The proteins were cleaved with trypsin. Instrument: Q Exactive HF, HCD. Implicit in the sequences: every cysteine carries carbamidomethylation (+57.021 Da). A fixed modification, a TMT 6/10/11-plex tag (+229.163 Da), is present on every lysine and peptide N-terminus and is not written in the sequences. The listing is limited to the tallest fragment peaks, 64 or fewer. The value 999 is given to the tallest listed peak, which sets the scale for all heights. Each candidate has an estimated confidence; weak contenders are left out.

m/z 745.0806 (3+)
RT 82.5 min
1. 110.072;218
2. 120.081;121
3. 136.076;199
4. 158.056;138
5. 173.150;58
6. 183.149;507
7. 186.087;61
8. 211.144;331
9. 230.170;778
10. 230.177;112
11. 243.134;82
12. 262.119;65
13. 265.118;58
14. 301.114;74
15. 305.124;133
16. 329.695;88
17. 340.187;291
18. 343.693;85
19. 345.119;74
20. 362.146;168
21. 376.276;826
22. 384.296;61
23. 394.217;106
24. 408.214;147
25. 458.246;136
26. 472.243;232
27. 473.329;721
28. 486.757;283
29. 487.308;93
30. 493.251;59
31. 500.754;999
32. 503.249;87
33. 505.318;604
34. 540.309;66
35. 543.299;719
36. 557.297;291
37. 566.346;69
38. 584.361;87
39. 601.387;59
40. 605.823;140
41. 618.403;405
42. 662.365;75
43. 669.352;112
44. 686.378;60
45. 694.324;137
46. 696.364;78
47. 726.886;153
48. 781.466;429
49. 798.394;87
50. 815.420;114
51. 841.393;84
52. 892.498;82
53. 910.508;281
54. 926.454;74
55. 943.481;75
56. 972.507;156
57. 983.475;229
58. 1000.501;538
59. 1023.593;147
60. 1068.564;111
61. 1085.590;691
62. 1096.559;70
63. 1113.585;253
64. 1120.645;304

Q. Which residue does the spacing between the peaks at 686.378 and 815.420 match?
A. A gap of 129.042 fits glutamate (E), residue mass 129.043.

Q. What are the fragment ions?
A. 376.276: y1, 505.318: y2, 618.403: y3, 781.466: y4, 910.508: y5, 1023.593: y6, 1120.645: y7, 686.378: b4, 343.693: b4^2, 815.420: b5, 408.214: b5^2, 943.481: b6, 472.243: b6^2, 1000.501: b7, 500.754: b7^2, 1113.585: b8, 557.297: b8^2, 605.823: b9^2, 662.365: b10^2, 726.886: b11^2, 487.308: y2-H2O, 892.498: y5-H2O, 540.309: b3-NH3, 669.352: b4-NH3, 798.394: b5-NH3, 926.454: b6-NH3, 983.475: b7-NH3, 1096.559: b8-NH3, 972.507: a7, 1085.590: a8, 183.149: int IP-CO, 186.087: int QG, 211.144: int IP, 243.134: int LE, 340.187: int PLE, 503.249: int PLEY, 136.076: Imm-Y, 230.170: cleaved tag

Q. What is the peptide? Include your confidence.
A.
#1 GRNEEQGIPLEYLEK (almost certain)

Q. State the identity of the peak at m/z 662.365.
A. Identity of m/z 662.365: b10^2 - the first 10 residues (GRNEEQGIPL), charge 2+.

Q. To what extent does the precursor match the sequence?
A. A theoretical m/z of 745.0791 puts the error at +2.0 ppm.